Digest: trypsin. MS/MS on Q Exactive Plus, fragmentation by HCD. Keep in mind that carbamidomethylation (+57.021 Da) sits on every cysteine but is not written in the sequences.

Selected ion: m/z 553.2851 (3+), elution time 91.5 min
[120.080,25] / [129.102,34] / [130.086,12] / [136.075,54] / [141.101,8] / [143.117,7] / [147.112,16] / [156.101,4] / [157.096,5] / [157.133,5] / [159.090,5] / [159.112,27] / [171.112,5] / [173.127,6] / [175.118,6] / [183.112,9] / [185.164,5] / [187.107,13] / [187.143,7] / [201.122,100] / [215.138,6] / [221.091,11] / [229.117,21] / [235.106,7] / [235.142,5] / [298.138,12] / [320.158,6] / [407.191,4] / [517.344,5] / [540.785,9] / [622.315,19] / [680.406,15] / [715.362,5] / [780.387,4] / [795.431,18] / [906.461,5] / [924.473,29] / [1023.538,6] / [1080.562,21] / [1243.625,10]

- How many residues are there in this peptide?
  Residues: 14.

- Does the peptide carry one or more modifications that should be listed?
  None to report.

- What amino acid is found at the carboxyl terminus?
  Lysine, symbol K.

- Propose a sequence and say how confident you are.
  DLSVYGVEDYTRIK
Conf.: 99%

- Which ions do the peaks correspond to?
  129.102: y1-H2O; 130.086: y1-NH3; 136.075: imm(Y); 147.112: y1; 157.096: internal GV; 159.112: internal SV-CO; 187.107: internal SV; 201.122: a2; 221.091: internal YG; 229.117: b2; 298.138: b3-H2O; 320.158: internal VYG; 407.191: internal SVYG; 517.344: y4; 540.785: y9++; 622.315: y10++; 680.406: y5; 715.362: y12++; 795.431: y6; 906.461: y7-H2O; 924.473: y7; 1023.538: y8; 1080.562: y9; 1243.625: y10

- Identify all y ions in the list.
  y1, y4, y5, y6, y7, y8, y9, y10 and y12.